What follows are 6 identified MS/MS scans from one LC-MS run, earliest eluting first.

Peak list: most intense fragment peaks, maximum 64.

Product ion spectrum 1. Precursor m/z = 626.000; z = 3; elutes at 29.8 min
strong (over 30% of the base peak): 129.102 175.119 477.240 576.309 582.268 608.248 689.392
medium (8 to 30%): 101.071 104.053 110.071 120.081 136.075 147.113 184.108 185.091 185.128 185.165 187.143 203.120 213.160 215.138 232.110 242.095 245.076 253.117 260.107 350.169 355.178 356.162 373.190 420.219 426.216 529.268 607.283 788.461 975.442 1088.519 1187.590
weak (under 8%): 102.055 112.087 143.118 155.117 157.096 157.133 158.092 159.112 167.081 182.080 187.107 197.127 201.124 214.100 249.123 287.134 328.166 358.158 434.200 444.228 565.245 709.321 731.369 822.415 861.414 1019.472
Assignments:
ion	m/z
y1+ +R	175.119
y4+ +GST	420.219
y5+ +G	477.240
y6+ +V	576.309
y7+ +L	689.392
y8+ +V	788.461
b6+	731.369
b8+ +DE	975.442
b9+ +I	1088.519
b10+ +V	1187.590
y1-NH3+	158.092
internal DEI	358.158
E immonium	102.055
M immonium	104.053
R-NH3 immonium	112.087
Peptide: MKKDEVDEIVLVGGSTR [99%]
Elemental formula: C79H138N22O28S | Bond coverage: 8 of 16 | Protein match: Heat shock protein 70 (PCOR1329_LOCUS66858, A0ABN9WJM5)

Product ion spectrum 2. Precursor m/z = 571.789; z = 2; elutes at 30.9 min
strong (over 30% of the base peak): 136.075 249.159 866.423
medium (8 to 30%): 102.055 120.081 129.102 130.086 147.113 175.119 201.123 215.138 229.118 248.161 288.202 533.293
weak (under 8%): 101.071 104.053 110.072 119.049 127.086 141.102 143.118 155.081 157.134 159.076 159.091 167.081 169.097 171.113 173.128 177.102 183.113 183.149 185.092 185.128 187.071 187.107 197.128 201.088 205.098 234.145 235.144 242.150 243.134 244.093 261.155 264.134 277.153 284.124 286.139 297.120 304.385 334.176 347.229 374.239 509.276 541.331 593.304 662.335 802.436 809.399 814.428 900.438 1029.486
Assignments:
ion	m/z
y1+ +K	147.113
y2+ +T	248.161
y3+ +V	347.229
y5+ +GE	533.293
y6+ +E	662.335
y7+ +F	809.399
y8+ +G	866.423
y9+ +Y	1029.486
b2+ +LY	277.153
b3+ +G	334.176
y1-H2O+	129.102
y1-NH3+	130.086
a2+	249.159
internal EG-CO	159.076
internal VT-CO	173.128
internal GF-CO	177.102
internal VT-H2O	183.113
internal EG	187.071
internal VT	201.123
internal GF	205.098
internal EV	229.118
internal GEV	286.139
E immonium	102.055
F immonium	120.081
Y immonium	136.075
Peptide: LYGFEGEVTK [99%]
Elemental formula: C53H79N11O17 | Bond coverage: 8 of 9 | Protein match: Serine/threonine specific protein phosphatases domain-containing protein (PCOR1329_LOCUS27011, A0ABN9S8S9)

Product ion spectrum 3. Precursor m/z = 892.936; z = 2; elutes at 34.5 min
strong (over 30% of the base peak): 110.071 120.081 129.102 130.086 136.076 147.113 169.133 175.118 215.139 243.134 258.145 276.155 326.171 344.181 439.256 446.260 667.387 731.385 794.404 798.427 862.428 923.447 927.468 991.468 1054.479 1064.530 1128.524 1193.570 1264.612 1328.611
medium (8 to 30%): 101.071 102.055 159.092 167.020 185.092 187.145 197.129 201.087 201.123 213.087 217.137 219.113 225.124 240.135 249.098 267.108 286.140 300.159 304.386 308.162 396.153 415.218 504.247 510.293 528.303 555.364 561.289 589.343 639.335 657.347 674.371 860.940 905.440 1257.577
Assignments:
ion	m/z
y1+ +R	175.118
y7+	731.385
y8+ +M	862.428
y9+ +E	991.468
y10+ +H	1128.524
y11+ +E	1257.577
y12+ +A	1328.611
b2+ +EL	243.134
b3+ +T	344.181
b5+ +LA	528.303
b6+ +E	657.347
b7+ +H	794.404
b8+ +E	923.447
b9+ +M	1054.479
y7-CH4SO+	667.387
y8-CH4SO+	798.427
y9-CH4SO+	927.468
y10-CH4SO+	1064.530
y11-CH4SO+	1193.570
y12-CH4SO+	1264.612
b2-H2O+	225.124
b3-H2O+	326.171
b4-H2O+	439.256
b5-H2O+	510.293
b6-H2O+	639.335
b8-H2O+	905.440
a1+	102.055
a2+	215.139
parent-CH4SO++	860.940
internal AE	201.087
internal EH-H2O	249.098
internal EH	267.108
internal EHE	396.153
internal TLAE	415.218
H immonium	110.071
Peptide: ELTLAEHEMPGLM[Oxidation]AAR [95%]
Elemental formula: C75H125N21O25S2 | Bond coverage: 9 of 15 | Protein match: Adenosylhomocysteinase (PCOR1329_LOCUS9639, A0ABN9Q852)

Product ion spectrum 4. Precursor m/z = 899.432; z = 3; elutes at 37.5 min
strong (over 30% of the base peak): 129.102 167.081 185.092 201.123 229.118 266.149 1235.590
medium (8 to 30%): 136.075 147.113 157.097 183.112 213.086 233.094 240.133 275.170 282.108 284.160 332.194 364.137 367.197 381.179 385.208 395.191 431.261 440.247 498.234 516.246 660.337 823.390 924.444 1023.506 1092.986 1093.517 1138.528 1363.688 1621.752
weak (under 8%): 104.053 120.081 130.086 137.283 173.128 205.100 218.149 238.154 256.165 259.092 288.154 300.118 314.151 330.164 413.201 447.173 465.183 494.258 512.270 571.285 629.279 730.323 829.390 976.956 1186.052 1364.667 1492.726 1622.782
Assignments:
ion	m/z
y1+ +K	147.113
y2+ +A	218.149
y3+ +G	275.170
y4+ +G	332.194
y5+ +V	431.261
y7+ +ND	660.337
y8+ +Y	823.390
y9+ +T	924.444
y10+ +V	1023.506
y11+ +D	1138.528
y12+ +P	1235.590
y13+ +K	1363.688
y14+ +E	1492.726
y15+ +E	1621.752
y18++ +MTV	976.956
y22++	1186.052
b2+ +ID	229.118
b4+ +PS	413.201
b5+ +V	512.270
y1-H2O+	129.102
y1-NH3+	130.086
b4-H2O+	395.191
b5-H2O+	494.258
a2+	201.123
a4+	385.208
internal VG	157.097
internal PS-H2O	167.081
internal PS	185.092
internal TM-CO	205.100
internal DP	213.086
internal TM	233.094
internal EE	259.092
internal PSV-H2O	266.149
internal DPS-H2O	282.108
internal PSV	284.160
internal SVT	288.154
internal DPS	300.118
internal TVE	330.164
internal TMM	364.137
internal KPDV	440.247
internal TMMT	465.183
internal PSVTM	516.246
M immonium	104.053
Y immonium	136.075
Peptide: IDPSVTMMTVEEKPDVTYNDVGGAK [99%]
Elemental formula: C115H186N28O42S2 | Bond coverage: 19 of 24

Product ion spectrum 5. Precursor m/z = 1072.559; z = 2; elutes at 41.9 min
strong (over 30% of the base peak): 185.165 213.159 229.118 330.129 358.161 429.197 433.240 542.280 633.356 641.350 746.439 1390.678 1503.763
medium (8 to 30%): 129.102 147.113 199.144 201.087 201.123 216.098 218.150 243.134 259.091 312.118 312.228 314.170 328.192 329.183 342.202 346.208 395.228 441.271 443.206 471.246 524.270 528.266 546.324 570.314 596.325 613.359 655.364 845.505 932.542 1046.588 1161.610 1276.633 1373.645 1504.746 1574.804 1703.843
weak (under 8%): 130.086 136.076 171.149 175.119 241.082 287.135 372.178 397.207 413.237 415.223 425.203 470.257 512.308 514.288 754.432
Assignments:
ion	m/z
y1+ +K	147.113
y2+ +A	218.150
y3+ +Q	346.208
y4+ +S	433.240
y5+ +L	546.324
y6+ +S	633.356
y7+ +I	746.439
y8+ +V	845.505
y9+ +S	932.542
y10+ +N	1046.588
y11+ +D	1161.610
y12+ +D	1276.633
y13+ +N	1390.678
y14+ +L	1503.763
y15+ +A	1574.804
y16+ +E	1703.843
b2+ +LV	213.159
b3+ +V	312.228
b4+ +E	441.271
b5+ +E	570.314
b6+ +A	641.350
b7+ +L	754.432
y1-H2O+	129.102
y1-NH3+	130.086
y2-NH3+	201.123
y3-NH3+	329.183
y13-NH3+	1373.645
a2+	185.165
a6+	613.359
internal VV-CO	171.149
internal VV	199.144
internal EA	201.087
internal SQ	216.098
internal VE	229.118
internal EE-H2O	241.082
internal EE	259.091
internal SQA	287.135
internal EEA-H2O	312.118
internal EAL	314.170
internal EEA	330.129
internal VEE	358.161
internal VEEA	429.197
Peptide: LVVEEALNDDNSVISLSQAK [99%]
Elemental formula: C91H154N24O35 | Bond coverage: 18 of 19

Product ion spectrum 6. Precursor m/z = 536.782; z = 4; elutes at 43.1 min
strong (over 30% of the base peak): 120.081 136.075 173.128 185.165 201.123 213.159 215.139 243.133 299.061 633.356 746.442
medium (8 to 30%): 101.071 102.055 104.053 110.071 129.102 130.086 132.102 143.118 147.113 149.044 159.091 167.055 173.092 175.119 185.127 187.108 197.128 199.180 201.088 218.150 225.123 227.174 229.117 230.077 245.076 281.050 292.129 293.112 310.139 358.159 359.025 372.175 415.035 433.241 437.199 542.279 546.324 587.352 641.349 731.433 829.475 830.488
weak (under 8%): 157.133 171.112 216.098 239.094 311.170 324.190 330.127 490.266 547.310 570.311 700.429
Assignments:
ion	m/z
y1+ +K	147.113
y2+ +A	218.150
y4+ +SQ	433.241
y5+ +L	546.324
y6+ +S	633.356
y7+ +I	746.442
b2+ +LV	213.159
b5+ +VEE	570.311
b6+ +A	641.349
y1-H2O+	129.102
y1-NH3+	130.086
y2-NH3+	201.123
a2+	185.165
internal EEA	330.127
internal VEE	358.159
Q immonium	101.071
E immonium	102.055
Peptide: LVVEEALNDDNSVISLSQAK [90%]
Elemental formula: C91H154N24O35 | Bond coverage: 9 of 19

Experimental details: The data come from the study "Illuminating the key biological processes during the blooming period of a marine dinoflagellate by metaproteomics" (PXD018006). Sample species: Prorocentrum donghaiense. Recorded for this sample: material: cells (field phytoplankton); setting: coastal sea, dinoflagellate bloom area; extract: tryptic peptides, high-pH reversed-phase fraction. The enzyme used for digestion was trypsin. The instrument was Q Exactive HF, and the fragmentation method was HCD.